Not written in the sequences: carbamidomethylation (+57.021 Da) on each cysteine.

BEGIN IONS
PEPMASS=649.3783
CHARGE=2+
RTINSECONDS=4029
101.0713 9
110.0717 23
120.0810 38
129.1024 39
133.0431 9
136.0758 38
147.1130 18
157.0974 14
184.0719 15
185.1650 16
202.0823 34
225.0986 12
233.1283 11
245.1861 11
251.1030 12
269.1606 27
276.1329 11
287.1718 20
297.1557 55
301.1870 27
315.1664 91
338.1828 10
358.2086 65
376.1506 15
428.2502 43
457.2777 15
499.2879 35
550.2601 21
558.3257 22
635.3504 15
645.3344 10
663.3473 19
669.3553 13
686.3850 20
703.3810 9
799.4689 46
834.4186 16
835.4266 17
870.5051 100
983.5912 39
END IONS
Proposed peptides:
  [+43.0058]-GTLIAIQTVGPGK (prob. 99%)
Calculated monoisotopic mass: 1296.7402 Da
Source protein: Histone-lysine N-methyltransferase SETDB1 (SETDB1, Q15047)
Organism: Homo sapiens
Neutral mass: 1296.742 Da
Stretches of unproven order: G1-T2, P11-G12
Assigned peaks:
870.5051  y9+
315.1664  b3+
358.2086  y4+
297.1557  b3-H2O+
799.4689  y8+
428.2502  b4+
129.1024  y1-H2O+
983.5912  y10+
499.2879  b5+
202.0823  b2+
301.1870  y3+
558.3257  y6+
686.3850  y7+
287.1718  a3+
147.1130  y1+
184.0719  b2-H2O+
457.2777  y5+
157.0974  int VG
669.3553  y7-NH3+
101.0713  immonium Q

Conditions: This sample is of Homo sapiens origin. Sample conditions: strain: U2OS; treatment: untreated; time: 0 h; extract: His10-SUMO-2 conjugate purification (denaturing). Peptides were generated by digestion with trypsin. Precursors were fragmented using HCD.